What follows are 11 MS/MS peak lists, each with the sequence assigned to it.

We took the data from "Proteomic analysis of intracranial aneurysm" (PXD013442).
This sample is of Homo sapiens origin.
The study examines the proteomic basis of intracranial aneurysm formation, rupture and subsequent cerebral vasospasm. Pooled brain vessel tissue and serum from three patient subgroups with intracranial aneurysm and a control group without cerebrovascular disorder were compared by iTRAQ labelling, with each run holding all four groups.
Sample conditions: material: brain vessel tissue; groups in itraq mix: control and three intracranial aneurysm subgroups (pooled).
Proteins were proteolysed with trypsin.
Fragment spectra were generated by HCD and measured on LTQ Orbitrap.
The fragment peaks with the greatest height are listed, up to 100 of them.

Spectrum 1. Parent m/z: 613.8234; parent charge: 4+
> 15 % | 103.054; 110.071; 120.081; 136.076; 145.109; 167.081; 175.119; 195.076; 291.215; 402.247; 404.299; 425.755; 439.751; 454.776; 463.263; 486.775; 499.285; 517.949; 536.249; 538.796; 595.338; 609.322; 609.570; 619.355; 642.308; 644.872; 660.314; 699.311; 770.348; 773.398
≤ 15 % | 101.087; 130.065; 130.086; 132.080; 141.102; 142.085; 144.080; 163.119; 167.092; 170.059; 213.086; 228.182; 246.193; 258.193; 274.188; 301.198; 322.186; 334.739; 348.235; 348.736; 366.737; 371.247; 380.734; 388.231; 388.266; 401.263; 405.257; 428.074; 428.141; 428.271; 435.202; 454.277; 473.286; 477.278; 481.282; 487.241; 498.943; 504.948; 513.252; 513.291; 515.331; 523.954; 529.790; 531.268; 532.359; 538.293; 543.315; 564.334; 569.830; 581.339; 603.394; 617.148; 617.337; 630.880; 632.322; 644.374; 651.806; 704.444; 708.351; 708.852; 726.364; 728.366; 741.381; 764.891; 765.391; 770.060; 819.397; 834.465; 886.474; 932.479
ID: (itraq4)-ISGASEK(itraq4)DIVHSGLAYTMER
ID confidence: firm
Peak identities:
  110.071 imm H
  136.076 imm Y
  145.109 tag ion
  175.119 y1
  258.193 b1
  402.247 b3
  435.202 y3
  473.286 b4
  481.282 b7^2+
  504.948 b12^3+
  523.954 b13^3+
  529.790 b8-H2O^2+
  536.249 y4
  538.796 b8^2+
  595.338 b9^2+
  609.322 precursor-H2O^4+
  609.570 precursor-NH3^4+
  644.872 b10^2+
  699.311 y5
  770.348 y6

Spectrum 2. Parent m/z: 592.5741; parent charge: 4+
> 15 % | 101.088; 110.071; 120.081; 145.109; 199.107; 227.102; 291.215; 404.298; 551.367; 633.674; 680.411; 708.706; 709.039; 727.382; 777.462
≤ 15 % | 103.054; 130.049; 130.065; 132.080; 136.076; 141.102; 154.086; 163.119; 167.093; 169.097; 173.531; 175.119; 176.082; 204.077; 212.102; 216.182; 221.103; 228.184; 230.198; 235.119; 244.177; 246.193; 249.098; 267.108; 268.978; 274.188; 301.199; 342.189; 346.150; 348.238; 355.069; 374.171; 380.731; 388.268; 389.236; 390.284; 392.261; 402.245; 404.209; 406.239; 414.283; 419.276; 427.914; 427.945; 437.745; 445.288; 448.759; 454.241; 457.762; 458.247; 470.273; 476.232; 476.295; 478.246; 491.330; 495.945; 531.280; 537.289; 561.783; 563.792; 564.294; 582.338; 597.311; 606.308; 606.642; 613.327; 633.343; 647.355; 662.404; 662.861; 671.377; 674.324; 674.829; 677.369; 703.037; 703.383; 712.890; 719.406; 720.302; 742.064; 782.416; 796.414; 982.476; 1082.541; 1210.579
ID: (itraq4)-VPEARPNSMVVEHPEFLK(itraq4)
ID confidence: firm
Peak identities:
  110.071 imm H
  120.081 imm F
  145.109 tag ion
  199.107 internal-PE-CO
  212.102 internal-PN
  216.182 a1
  227.102 internal-PE
  235.119 internal-HP
  244.177 b1
  249.098 internal-EH-H2O
  267.108 internal-EH
  274.188 y1-NH3
  291.215 y1
  374.171 internal-PEF
  389.236 y5^2+
  404.298 y2
  448.759 y6-H2O^2+
  454.241 internal-PEAR
  457.762 y6^2+
  458.247 y10^3+
  470.273 b3
  551.367 y3
  563.792 b9^2+
  564.294 b9^2+ isotope
  606.308 b15^3+
  606.642 b15^3+ isotope
  613.327 b10^2+
  633.343 y15^3+
  662.404 y4-H2O
  662.861 b11^2+
  680.411 y4
  708.706 y17^3+
  727.382 b12^2+
  777.462 y5

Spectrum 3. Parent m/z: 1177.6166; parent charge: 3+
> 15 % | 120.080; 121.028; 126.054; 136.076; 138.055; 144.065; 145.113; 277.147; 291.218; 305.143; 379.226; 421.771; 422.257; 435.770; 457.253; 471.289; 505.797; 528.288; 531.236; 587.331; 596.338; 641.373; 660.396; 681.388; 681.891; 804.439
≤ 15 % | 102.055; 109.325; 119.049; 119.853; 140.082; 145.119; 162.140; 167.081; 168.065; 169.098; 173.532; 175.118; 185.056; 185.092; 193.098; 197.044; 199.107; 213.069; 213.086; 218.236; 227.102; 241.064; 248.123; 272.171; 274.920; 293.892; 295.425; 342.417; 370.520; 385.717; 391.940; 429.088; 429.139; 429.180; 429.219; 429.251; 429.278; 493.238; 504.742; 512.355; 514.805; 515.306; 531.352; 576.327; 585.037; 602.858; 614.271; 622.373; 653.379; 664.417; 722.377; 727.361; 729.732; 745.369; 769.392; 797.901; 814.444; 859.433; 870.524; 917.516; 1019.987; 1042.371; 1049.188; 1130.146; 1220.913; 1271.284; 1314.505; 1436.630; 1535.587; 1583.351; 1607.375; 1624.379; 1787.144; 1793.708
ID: (itraq4)-K(itraq4)NEPLASYLGYTVNSATASSGDVLYIAGQPR
ID confidence: firm
Peak identities:
  102.055 imm E
  136.076 imm Y
  175.118 y1
  272.171 y2
  379.226 b4^2+
  435.770 b5^2+
  457.253 y4
  471.289 b6^2+
  505.797 b7-H2O^2+
  514.805 b7^2+
  515.306 b7^2+ isotope
  528.288 y5
  531.352 b2
  587.331 b8-H2O^2+
  596.338 b8^2+
  641.373 y6
  660.396 b3
  681.388 b10^2+
  681.891 b10^2+ isotope
  804.439 y7
  870.524 b5
  917.516 y8

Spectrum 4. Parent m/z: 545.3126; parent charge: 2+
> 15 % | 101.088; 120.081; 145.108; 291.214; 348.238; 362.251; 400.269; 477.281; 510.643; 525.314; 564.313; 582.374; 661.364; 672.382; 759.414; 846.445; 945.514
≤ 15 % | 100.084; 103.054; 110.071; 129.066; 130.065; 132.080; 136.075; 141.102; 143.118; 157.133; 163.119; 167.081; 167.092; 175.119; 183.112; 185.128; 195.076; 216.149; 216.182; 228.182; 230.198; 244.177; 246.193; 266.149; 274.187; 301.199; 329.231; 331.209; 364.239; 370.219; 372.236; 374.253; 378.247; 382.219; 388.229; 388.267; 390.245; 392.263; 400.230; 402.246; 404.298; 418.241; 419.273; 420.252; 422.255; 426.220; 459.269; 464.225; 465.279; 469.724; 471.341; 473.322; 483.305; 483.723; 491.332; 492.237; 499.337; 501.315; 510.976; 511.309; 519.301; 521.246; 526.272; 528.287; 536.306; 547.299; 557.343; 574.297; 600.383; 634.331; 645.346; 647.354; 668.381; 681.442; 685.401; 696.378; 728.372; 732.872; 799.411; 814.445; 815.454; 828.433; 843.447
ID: (itraq4)-VSSFYAK(itraq4)
ID confidence: firm
Peak identities:
  120.081 imm F
  136.075 imm Y
  145.108 tag ion
  216.182 a1
  244.177 b1
  274.187 y1-NH3
  291.214 y1
  331.209 b2
  362.251 y2
  390.245 a3
  400.230 b3-H2O
  418.241 b3
  525.314 y3
  536.306 precursor-H2O^2+
  547.299 b4-H2O
  672.382 y4
  728.372 b5
  759.414 y5
  799.411 b6
  828.433 y6-H2O
  846.445 y6

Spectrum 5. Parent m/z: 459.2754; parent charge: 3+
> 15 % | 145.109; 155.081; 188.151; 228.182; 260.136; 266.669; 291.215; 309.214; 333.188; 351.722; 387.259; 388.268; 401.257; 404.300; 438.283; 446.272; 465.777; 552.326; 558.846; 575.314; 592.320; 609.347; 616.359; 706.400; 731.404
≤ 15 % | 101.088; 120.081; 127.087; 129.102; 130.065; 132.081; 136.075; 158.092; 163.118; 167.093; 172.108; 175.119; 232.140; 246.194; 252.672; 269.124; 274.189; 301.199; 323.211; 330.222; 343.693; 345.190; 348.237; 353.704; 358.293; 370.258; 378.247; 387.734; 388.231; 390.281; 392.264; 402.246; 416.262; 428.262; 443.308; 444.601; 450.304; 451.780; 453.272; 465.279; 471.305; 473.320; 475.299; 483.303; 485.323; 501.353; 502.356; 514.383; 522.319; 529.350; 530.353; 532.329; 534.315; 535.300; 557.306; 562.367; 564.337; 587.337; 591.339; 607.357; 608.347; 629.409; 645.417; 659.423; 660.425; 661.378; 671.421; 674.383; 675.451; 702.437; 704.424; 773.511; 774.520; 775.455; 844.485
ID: (itraq4)-DK(itraq4)IGVELTGR
ID confidence: firm
Peak identities:
  145.109 tag ion
  158.092 y1-NH3
  175.119 y1
  232.140 y2
  260.136 b1
  266.669 b2^2+
  323.211 b3^2+
  333.188 y3
  351.722 b4^2+
  401.257 b5^2+
  428.262 y4-H2O
  443.308 internal-K(itraq4)IG
  446.272 y4
  453.272 precursor-H2O^3+
  465.777 b6^2+
  522.319 b7^2+
  532.329 b2
  557.306 y5-H2O
  558.846 y9^2+
  575.314 y5
  645.417 b3
  674.383 y6
  702.437 b4
  731.404 y7
  844.485 y8

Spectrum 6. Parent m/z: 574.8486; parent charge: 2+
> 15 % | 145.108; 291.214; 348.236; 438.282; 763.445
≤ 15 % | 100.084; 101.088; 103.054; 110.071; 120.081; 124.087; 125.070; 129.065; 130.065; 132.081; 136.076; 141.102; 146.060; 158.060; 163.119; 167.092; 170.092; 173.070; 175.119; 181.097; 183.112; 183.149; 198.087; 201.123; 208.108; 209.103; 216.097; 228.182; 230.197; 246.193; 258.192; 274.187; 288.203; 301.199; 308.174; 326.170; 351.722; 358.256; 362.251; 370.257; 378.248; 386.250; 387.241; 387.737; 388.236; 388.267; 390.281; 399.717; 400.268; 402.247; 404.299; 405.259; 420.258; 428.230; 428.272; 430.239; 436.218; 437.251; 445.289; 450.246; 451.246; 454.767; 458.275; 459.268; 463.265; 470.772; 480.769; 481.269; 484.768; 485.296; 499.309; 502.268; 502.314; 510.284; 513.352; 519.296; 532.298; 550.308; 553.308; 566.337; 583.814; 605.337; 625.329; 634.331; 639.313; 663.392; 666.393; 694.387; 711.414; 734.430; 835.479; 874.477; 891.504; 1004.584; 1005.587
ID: (itraq4)-LQPLDFK(itraq4)
ID confidence: firm
Peak identities:
  120.081 imm F
  145.108 tag ion
  230.197 a1
  258.192 b1
  274.187 y1-NH3
  291.214 y1
  326.170 internal-PLD
  358.256 a2
  386.250 b2
  437.251 y6-H2O^2+
  438.282 y2
  553.308 y3
  566.337 precursor-NH3^2+
  666.393 y4
  694.387 b5-NH3
  711.414 b5
  763.445 y5
  874.477 y6-NH3
  891.504 y6

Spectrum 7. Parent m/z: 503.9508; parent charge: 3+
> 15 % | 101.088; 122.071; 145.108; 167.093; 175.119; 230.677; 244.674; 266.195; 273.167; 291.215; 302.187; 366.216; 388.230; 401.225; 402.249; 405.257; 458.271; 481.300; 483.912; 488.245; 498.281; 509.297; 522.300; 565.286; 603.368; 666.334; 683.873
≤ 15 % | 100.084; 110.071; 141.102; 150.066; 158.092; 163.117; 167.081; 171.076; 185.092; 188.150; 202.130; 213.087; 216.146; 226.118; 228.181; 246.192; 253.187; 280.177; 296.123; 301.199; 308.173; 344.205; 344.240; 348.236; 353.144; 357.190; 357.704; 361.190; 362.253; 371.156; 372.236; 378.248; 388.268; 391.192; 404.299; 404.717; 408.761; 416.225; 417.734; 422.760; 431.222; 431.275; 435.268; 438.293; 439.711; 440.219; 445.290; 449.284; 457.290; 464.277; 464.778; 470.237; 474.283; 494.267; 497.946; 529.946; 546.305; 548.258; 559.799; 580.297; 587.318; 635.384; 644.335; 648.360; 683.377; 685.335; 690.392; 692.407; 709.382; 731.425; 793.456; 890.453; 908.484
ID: (itraq4)-AK(itraq4)DQLTC(cam)NK(itraq4)
ID confidence: firm
Peak identities:
  145.108 tag ion
  188.150 a1
  216.146 b1
  244.674 b2^2+
  291.215 y1
  302.187 b3^2+
  357.704 b4-NH3^2+
  366.216 b4^2+
  388.230 y2-NH3
  405.257 y2
  422.760 b5^2+
  464.277 b6-H2O^2+
  497.946 precursor-H2O^3+
  548.258 y3-NH3
  565.286 y3
  603.368 b3
  666.334 y4
  731.425 b4
  890.453 y6-NH3

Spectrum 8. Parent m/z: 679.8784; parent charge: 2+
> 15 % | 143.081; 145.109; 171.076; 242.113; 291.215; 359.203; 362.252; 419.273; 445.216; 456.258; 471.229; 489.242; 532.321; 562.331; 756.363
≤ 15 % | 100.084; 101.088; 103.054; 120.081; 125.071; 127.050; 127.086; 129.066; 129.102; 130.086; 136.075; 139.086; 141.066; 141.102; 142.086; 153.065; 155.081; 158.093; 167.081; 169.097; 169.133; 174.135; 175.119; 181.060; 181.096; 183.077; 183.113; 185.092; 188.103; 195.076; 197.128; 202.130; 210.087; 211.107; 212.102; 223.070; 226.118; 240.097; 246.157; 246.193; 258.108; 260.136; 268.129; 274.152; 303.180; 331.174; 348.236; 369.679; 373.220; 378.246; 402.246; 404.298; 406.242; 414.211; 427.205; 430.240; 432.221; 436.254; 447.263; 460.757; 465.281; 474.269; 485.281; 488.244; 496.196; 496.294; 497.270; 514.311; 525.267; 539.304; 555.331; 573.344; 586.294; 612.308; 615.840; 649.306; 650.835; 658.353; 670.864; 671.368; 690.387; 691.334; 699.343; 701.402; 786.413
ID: (itraq4)-EVTVQGLEPSR
ID confidence: good
Peak identities:
  145.109 tag ion
  158.093 y1-NH3
  175.119 y1
  246.157 a1
  274.152 b1
  359.203 y3
  373.220 b2
  456.258 b3-H2O
  474.269 b3
  488.244 y4
  555.331 b4-H2O
  573.344 b4
  658.353 y6
  670.864 precursor-H2O^2+
  671.368 precursor-NH3^2+
  701.402 b5
  786.413 y7

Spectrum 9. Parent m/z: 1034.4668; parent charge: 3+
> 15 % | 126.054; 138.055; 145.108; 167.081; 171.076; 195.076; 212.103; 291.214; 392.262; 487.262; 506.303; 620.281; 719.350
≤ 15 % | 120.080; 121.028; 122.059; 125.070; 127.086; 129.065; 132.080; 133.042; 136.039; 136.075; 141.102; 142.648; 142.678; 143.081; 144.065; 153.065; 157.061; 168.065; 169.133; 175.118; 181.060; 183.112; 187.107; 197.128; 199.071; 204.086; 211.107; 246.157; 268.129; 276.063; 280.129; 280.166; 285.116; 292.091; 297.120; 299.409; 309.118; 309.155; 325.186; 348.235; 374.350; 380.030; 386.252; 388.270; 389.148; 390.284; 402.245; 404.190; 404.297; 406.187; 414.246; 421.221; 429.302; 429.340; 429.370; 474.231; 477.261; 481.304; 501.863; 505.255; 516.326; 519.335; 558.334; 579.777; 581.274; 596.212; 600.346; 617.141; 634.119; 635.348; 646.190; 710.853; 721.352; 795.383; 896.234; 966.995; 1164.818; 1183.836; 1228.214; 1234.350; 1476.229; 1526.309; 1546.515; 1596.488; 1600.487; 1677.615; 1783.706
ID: (itraq4)-TC(cam)VDVNEC(cam)DLNPNIC(cam)LSGTC(cam)ENTK(itraq4)
ID confidence: good
Peak identities:
  133.042 imm C(cam)
  145.108 tag ion
  246.157 b1
  291.214 y1
  325.186 internal-LNP
  389.148 internal-C(cam)DL
  392.262 y2
  406.187 b2
  477.261 a3
  505.255 b3
  506.303 y3
  620.281 b4
  635.348 y4
  719.350 b5
  795.383 y5

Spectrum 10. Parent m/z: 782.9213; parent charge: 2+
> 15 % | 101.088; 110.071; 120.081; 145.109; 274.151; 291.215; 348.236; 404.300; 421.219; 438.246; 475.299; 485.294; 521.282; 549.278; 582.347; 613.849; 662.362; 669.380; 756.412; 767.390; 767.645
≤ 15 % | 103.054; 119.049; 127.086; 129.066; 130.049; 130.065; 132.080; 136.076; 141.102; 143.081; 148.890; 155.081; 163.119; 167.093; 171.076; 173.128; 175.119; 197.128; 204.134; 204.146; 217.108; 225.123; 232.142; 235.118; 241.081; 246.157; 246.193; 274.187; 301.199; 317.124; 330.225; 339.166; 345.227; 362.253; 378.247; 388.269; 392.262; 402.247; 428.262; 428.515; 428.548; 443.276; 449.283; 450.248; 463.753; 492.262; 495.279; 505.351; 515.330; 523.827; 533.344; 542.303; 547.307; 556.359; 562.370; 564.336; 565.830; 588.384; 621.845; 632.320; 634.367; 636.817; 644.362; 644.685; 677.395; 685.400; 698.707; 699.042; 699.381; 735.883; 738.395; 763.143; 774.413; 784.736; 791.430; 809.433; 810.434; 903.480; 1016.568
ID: (itraq4)-EFQLFSSPHGK(itraq4)
ID confidence: firm
Peak identities:
  110.071 imm H
  120.081 imm F
  145.109 tag ion
  235.118 internal-PH
  246.157 a1
  274.151 b1
  274.187 y1-NH3
  291.215 y1
  330.225 y2-H2O
  348.236 y2
  421.219 b2
  485.294 y3
  521.282 a3
  549.278 b3
  564.336 y4-H2O
  582.347 y4
  634.367 a4
  662.362 b4
  669.380 y5
  738.395 y6-H2O
  756.412 y6
  774.413 precursor-NH3^2+
  809.433 b5
  903.480 y7
  1016.568 y8

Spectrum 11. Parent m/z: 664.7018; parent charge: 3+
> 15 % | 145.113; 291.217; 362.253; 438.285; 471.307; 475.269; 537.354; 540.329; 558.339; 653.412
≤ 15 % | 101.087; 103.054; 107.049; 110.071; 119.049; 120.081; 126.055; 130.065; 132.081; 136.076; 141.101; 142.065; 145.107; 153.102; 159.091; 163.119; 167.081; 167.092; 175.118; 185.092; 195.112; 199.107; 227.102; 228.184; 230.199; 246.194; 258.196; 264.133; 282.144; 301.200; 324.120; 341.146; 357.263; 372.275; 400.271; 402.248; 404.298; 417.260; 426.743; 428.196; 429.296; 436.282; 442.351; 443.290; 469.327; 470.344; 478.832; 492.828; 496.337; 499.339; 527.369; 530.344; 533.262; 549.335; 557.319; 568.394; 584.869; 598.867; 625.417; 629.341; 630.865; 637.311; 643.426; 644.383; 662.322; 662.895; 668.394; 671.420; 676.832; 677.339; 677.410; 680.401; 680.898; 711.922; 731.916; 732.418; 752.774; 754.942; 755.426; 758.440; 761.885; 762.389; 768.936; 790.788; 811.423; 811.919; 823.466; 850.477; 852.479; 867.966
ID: (itraq4)-LIVGLMRPPAYC(cam)DAK(itraq4)
ID confidence: firm
Peak identities:
  136.076 imm Y
  230.199 a1
  258.196 b1
  291.217 y1
  362.253 y2
  442.351 a3
  470.344 b3
  527.369 b4
  533.262 y8^2+
  637.311 y4
  676.832 y10^2+
  677.339 y10^2+ isotope
  761.885 y12^2+
  762.389 y12^2+ isotope
  811.423 y13^2+
  811.919 y13^2+ isotope
  867.966 y14^2+